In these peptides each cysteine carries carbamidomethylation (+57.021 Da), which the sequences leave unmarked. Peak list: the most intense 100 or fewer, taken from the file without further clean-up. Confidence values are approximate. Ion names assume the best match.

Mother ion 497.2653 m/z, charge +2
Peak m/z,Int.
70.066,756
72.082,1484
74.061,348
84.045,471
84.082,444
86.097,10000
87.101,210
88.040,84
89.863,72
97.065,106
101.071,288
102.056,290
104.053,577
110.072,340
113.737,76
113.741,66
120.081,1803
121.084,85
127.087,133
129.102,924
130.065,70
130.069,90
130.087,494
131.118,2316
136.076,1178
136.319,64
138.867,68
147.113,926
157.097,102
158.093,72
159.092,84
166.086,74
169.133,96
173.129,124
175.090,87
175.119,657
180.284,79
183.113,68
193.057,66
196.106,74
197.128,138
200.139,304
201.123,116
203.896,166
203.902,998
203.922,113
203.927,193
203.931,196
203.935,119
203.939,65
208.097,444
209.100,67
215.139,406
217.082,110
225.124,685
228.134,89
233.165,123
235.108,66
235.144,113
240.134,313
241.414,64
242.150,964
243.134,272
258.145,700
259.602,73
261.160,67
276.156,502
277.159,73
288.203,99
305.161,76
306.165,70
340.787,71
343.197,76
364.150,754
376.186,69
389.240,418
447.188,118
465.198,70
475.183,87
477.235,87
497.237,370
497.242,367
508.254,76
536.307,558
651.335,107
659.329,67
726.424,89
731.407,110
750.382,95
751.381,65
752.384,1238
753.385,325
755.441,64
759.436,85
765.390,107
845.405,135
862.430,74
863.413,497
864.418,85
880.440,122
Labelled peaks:
| m/z | ion |
|---|---|
| 147.113 | y(1) +K |
| 276.156 | y(2) +E |
| 389.240 | y(3) +I |
| 536.307 | y(4) +F |
| 651.335 | y(5) +D |
| 752.384 | y(6) +T |
| 880.440 | y(7) +Q |
| 242.150 | b(2) +LQ |
| 343.197 | b(3) +T |
| 129.102 | y(1)-H2O |
| 130.087 | y(1)-NH3 |
| 258.145 | y(2)-H2O |
| 862.430 | y(7)-H2O |
| 863.413 | y(7)-NH3 |
| 225.124 | b(2)-NH3 |
| 215.139 | internal IE-CO |
| 217.082 | internal TD |
| 233.165 | internal FI-CO |
| 243.134 | internal IE |
| 261.160 | internal FI |
| 364.150 | internal TDF |
| 376.186 | internal DFI |
| 477.235 | internal TDFI |
| 74.061 | immonium T |
| 84.045 | immonium E-H2O |
| 84.082 | immonium K-NH3 |
| 86.097 | immonium L/I |
| 88.040 | immonium D |
| 101.071 | immonium Q |
| 102.056 | immonium E |
| 120.081 | immonium F |
| 87.101 | immonium L/I iso1 |
| 121.084 | immonium F iso1 |
| 277.159 | y(2) iso1 |
| 753.385 | y(6) iso1 |
| 864.418 | y(7)-NH3 iso1 |
Assignment: LQTDFIEK
Certainty: 0.99
Runners-up: none close
Monoisotopic mass: 992.5179 Da; Precursor error: -1.8 ppm; Intensity explained: 62%; Cleavages seen: 7 of 7; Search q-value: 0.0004; Precursor neutral mass: 992.516 Da; Residues the ladder does not order: none

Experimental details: The protease used was trypsin. For these measurements the instrument was Q Exactive.